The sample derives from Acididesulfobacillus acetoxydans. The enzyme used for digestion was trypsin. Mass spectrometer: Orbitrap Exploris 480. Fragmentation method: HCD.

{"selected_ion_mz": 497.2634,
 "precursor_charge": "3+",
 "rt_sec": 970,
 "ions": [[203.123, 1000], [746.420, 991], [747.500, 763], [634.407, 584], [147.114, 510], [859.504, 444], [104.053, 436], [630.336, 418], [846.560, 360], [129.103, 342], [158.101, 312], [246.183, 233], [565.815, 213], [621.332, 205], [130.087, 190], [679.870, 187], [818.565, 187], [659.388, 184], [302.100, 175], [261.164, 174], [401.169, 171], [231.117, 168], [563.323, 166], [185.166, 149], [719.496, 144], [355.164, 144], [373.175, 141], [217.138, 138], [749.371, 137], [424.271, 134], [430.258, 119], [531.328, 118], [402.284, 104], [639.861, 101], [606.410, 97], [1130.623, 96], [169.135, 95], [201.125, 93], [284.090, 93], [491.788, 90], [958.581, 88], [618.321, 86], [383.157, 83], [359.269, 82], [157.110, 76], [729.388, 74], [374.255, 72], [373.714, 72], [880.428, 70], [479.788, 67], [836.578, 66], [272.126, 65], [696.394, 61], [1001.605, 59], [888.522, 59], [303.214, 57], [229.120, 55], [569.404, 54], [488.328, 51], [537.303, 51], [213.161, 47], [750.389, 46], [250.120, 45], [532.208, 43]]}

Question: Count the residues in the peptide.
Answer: Peptide length = 13 residues.

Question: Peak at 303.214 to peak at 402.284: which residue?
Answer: The spacing comes out at 99.070. That corresponds to valine (V), residue mass 99.068.

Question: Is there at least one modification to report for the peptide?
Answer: None.

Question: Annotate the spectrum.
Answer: 104.05 [imm(M)], 129.10 [y1-H2O], 130.09 [y1-NH3], 147.11 [y1], 185.17 [VI-CO internal], 201.13 [IS internal], 203.12 [a2], 213.16 [VI internal], 229.12 [VE internal], 231.12 [b2], 272.13 [GDV internal], 284.09 [EGD-H2O internal], 302.10 [EGD internal], 303.21 [y2], 373.71 [y6 2+], 401.17 [VEGD internal], 402.28 [y3], 430.26 [y7 2+], 479.79 [y8 2+], 531.33 [y4], 532.21 [b5], 537.30 [y9 2+], 565.82 [y10 2+], 621.33 [y11-H2O 2+], 630.34 [y11 2+], 659.39 [y5], 679.87 [y12 2+], 729.39 [y6-NH3], 746.42 [y6], 859.50 [y7], 958.58 [y8], 1130.62 [y10]

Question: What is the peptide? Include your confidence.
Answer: MVEGDVISQEVRK (0.99)
Further peaks fit a co-eluting peptide: RPAVPILVK, 2+, precursor 496.84. Ions: 246.18 [y2], 359.27 [y3], 424.27 [b4], 569.40 [y5], 634.41 [b6], 846.56 [b8]